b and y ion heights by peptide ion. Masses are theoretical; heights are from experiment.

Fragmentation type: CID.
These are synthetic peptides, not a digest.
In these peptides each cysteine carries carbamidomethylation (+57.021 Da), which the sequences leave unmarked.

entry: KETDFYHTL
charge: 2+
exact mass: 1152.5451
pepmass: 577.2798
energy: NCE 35
mass;Relative intensity %;assignment
233.150;8;y2
237.613;1;b4²⁺
258.145;3;b2
267.140;1;y4²⁺
311.148;1;b5²⁺
340.674;1;y5²⁺
359.193;3;b3
370.208;6;y3
392.679;1;b6²⁺
398.187;1;y6²⁺
461.209;28;b7²⁺
474.219;16;b4
511.733;100;b8²⁺
533.272;4;y4
621.288;4;b5
680.340;12;y5
784.351;14;b6
795.367;8;y6
896.415;13;y7
921.410;18;b7
1022.458;1;b8
1025.457;16;y8
END

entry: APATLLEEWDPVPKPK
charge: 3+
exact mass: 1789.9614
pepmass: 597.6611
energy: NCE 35
mass;Relative intensity %;assignment
169.097;1;b2
235.160;1;y4²⁺
240.134;2;b3
244.166;6;y2
284.694;1;y5²⁺
333.221;16;y6²⁺
341.182;2;b4
372.261;1;y3
390.734;6;y7²⁺
454.266;5;b5
469.313;40;y4
483.774;5;y8²⁺
548.295;7;y9²⁺
567.350;8;b6
568.382;22;y5
612.817;12;y10²⁺
665.434;44;y6
669.359;19;y11²⁺
696.393;8;b7
725.901;19;y12²⁺
776.424;33;y13²⁺
780.461;7;y7
811.943;100;y14²⁺
825.435;13;b8
860.469;15;y15²⁺
966.541;1;y8
1011.515;3;b9
1095.583;1;y9
1126.542;19;b10
1223.594;1;b11
1224.626;1;y10
1322.663;1;b12
END

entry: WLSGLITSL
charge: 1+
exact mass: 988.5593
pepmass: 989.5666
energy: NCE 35
mass;Relative intensity %;assignment
300.171;6;b2
320.182;2;y3
387.203;4;b3
433.266;1;y4
444.224;12;b4
557.308;51;b5
603.371;7;y6
670.392;100;b6
690.403;34;y7
771.440;37;b7
803.487;1;y8
858.472;91;b8
END

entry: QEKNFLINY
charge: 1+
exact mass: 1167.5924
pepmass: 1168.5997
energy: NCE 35
mass;Relative intensity %;assignment
386.203;6;b3
409.208;2;y3
500.246;10;b4
522.292;2;y4
647.315;20;b5
669.361;5;y5
760.399;41;b6
783.404;12;y6
873.483;100;b7
911.499;70;y7
987.526;59;b8
1040.541;6;y8
END

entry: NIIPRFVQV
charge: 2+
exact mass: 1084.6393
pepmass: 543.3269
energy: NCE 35
mass;Relative intensity %;assignment
228.134;33;b2
246.145;4;y2
341.218;47;b3
345.213;1;y3
371.224;1;b6²⁺
373.221;1;y6²⁺
420.758;1;b7²⁺
429.763;14;y7²⁺
438.271;1;b4
484.787;42;b8²⁺
486.305;1;y8²⁺
492.282;1;y4
594.372;1;b5
648.383;1;y5
741.441;5;b6
745.436;100;y6
840.509;11;b7
858.520;50;y7
968.568;2;b8
971.604;1;y8
END

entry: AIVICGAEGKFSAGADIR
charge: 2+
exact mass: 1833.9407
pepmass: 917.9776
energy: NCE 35
mass;Relative intensity %;assignment
284.197;10;b3
288.203;85;y2
397.281;7;b4
403.230;8;y3
474.267;4;y4
500.268;1;b10²⁺
511.275;1;y10²⁺
531.289;21;y5
557.312;5;b5
573.802;2;b11²⁺
602.326;20;y6
611.315;2;y12²⁺
614.333;2;b6
617.318;1;b12²⁺
639.826;2;y13²⁺
652.837;1;b13²⁺
681.348;1;b14²⁺
685.370;9;b7
689.358;41;y7
719.841;36;y14²⁺
776.383;62;y15²⁺
814.413;19;b8
825.917;27;y16²⁺
836.426;63;y8
871.434;8;b9
882.459;4;y17²⁺
964.521;17;y9
999.529;8;b10
1021.543;69;y10
1146.598;18;b11
1150.585;34;y11
1221.622;17;y12
1233.630;6;b12
1278.644;54;y13
1304.667;8;b13
1361.688;3;b14
1432.725;4;b15
1438.674;42;y14
1547.752;100;b16
1551.758;11;y15
1650.827;2;y16
1660.836;4;b17
END

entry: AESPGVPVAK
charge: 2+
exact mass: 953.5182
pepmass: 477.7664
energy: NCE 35
mass;Relative intensity %;assignment
147.113;1;y1
201.087;35;b2
218.150;1;y2
285.684;1;y6²⁺
288.119;44;b3
317.218;1;y3
334.211;22;y7²⁺
377.727;100;y8²⁺
385.172;1;b4
414.271;25;y4
442.193;2;b5
442.248;2;y9²⁺
513.340;2;y5
541.262;20;b6
570.361;5;y6
638.314;1;b7
667.414;86;y7
737.383;2;b8
754.446;92;y8
808.420;2;b9
END

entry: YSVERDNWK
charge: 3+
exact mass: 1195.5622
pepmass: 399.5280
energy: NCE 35
mass;Relative intensity %;assignment
147.113;1;y1
167.100;1;y2²⁺
224.121;1;y3²⁺
251.103;11;b2
318.161;1;b5²⁺
333.192;2;y2
350.171;1;b3
359.685;4;y5²⁺
375.674;1;b6²⁺
424.206;14;y6²⁺
432.696;1;b7²⁺
447.235;2;y3
473.741;100;y7²⁺
479.214;1;b4
517.257;73;y8²⁺
525.736;1;b8²⁺
562.262;1;y4
635.315;1;b5
718.363;1;y5
750.342;1;b6
847.406;1;y6
864.385;1;b7
1033.506;1;y8
END

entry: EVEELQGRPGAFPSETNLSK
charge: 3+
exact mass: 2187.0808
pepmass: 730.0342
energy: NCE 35
mass;Relative intensity %;assignment
229.118;1;b2
231.140;1;y4²⁺
234.145;1;y2
346.185;1;y6²⁺
347.229;1;y3
358.161;2;b3
438.227;36;y8²⁺
461.272;2;y4
471.238;8;b8²⁺
487.203;3;b4
511.761;9;y9²⁺
519.764;1;b9²⁺
547.280;1;y10²⁺
548.275;1;b10²⁺
562.320;4;y5
575.791;1;y11²⁺
583.794;12;b11²⁺
600.288;10;b5
624.317;77;y12²⁺
657.328;17;b12²⁺
691.362;3;y6
702.367;12;y13²⁺
705.854;1;b13²⁺
730.878;1;y14²⁺
749.370;1;b14²⁺
778.394;7;y7
794.908;100;y15²⁺
813.892;1;b15²⁺
851.450;49;y16²⁺
864.415;1;b16²⁺
875.447;58;y8
915.971;28;y17²⁺
921.437;1;b17²⁺
941.469;18;b8
977.979;1;b18²⁺
980.492;48;y18²⁺
1022.515;9;y9
1030.026;1;y19²⁺
1038.521;1;b9
1093.552;1;y10
1095.543;1;b10
1150.574;2;y11
1166.580;2;b11
1247.627;16;y12
1313.648;4;b12
1403.728;1;y13
1460.749;1;y14
END